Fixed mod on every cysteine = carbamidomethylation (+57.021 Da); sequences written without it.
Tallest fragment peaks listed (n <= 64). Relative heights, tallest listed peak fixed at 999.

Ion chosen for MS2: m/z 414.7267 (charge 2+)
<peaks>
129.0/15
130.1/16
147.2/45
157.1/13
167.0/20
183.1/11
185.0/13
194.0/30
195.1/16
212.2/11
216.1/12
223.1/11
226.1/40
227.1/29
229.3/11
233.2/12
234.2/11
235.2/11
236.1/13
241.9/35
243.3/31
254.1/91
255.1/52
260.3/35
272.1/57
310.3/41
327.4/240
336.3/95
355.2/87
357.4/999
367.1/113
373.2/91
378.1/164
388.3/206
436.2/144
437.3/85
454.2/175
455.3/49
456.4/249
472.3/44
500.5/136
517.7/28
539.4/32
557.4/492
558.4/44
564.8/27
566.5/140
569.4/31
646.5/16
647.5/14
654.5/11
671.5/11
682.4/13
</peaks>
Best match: (+42.01)-DNTVPLK [80%]
Precursor neutral mass: 827.439 Da
Ions assigned:
y1: 147.2
y2-17: 243.3
b2-18: 254.1
y2: 260.3
b2: 272.1
y6-18^2+: 327.4
y6^2+: 336.3
b3-18: 355.2
y3: 357.4
b3: 373.2
b4-18: 454.2
y4: 456.4
b4: 472.3
y5-18: 539.4
y5: 557.4
y5 isotope: 558.4
b5: 569.4

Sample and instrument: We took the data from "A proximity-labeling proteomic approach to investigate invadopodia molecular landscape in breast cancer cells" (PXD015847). This sample is of Homo sapiens origin. Sample details: strain: MDA-MB-231; material: cells; extract: avidin pulldown of biotinylated proteins. Digest: trypsin. Mass spectrometer used: LTQ Orbitrap Velos. Low-resolution MS/MS; allow 0.5 m/z on fragment masses.